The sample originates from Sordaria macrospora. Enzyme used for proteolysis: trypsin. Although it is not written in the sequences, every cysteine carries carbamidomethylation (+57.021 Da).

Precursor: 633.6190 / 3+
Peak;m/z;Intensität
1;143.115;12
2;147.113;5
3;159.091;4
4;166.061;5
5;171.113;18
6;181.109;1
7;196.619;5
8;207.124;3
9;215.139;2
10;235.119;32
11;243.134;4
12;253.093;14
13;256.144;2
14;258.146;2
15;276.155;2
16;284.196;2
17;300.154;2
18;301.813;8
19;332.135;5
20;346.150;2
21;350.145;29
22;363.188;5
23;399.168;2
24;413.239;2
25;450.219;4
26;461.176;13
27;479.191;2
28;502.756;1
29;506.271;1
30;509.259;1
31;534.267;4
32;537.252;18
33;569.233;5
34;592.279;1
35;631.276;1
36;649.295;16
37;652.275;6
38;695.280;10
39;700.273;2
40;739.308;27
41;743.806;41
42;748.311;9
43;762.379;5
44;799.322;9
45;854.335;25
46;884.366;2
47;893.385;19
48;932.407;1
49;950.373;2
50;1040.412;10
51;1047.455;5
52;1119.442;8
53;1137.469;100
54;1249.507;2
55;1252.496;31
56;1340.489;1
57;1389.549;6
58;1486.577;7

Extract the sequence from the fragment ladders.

A precursor at m/z 633.6190 with charge 3+ means a neutral mass of 1897.835 Da.

The y series is read from the C-terminus and starts from water plus a proton (19.018):
y1 147.113: +128.095 = K
y2 276.155: +129.042 = E
y3 363.188: +87.033 = S
y4 450.219: +87.031 = S
y5 537.252: +87.033 = S
y6 652.275: +115.023 = D
y7 739.308: +87.033 = S
y8 854.335: +115.027 = D
y9 1040.412: +186.077 = W
y10 1137.469: +97.057 = P
y11 1252.496: +115.027 = D
y12 1389.549: +137.053 = H
Difference between MH+ and the last y ion: 509.29 = an unassigned stretch

b ladder, read from the N-terminal end, beginning with a proton (1.007):
b2 171.113: +170.106 = a mass that would fit A + V, or G + L/I
b3 284.196: +113.083 = L/I
b4 413.239: +129.043 = E
b(n) 762.379: +349.140 = a mass that would fit W + Y

Given the precursor mass, the b ion at 413.239 and the y ion at 1389.549 break bonds that are 97.06 apart: P

These steps get as far as {170.106}LEPHDPWDSDSSSEK, leaving the gaps open. L = Leu or Ile.

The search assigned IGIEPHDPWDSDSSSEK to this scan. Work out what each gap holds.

170.106 Da is IG, whose residues add up to 170.106.
The whole peptide comes to 1897.833 Da, against 1897.835 measured.

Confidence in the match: very strong
Marked peaks: 143.115 = a2+, 147.113 = y1+, 159.091 = Imm-W, 171.113 = b2+, 207.124 = internal PH-CO, 215.139 = internal IE-CO, 235.119 = internal PH, 243.134 = internal IE, 253.093 = internal HD, 258.146 = y2-H2O+, 276.155 = y2+, 284.196 = b3+, 300.154 = internal GIE, 350.145 = internal PHD, 363.188 = y3+, 399.168 = internal DPW, 413.239 = b4+, 450.219 = y4+, 479.191 = internal EPHD, 537.252 = y5+, 569.233 = y10++, 652.275 = y6+, 695.280 = y12++, 739.308 = y7+, 743.806 = y13++, 762.379 = b7+, 799.322 = y14-H2O++, 854.335 = y8+, 884.366 = y16-H2O++, 893.385 = y16++, 1040.412 = y9+, 1137.469 = y10+, 1252.496 = y11+, 1389.549 = y12+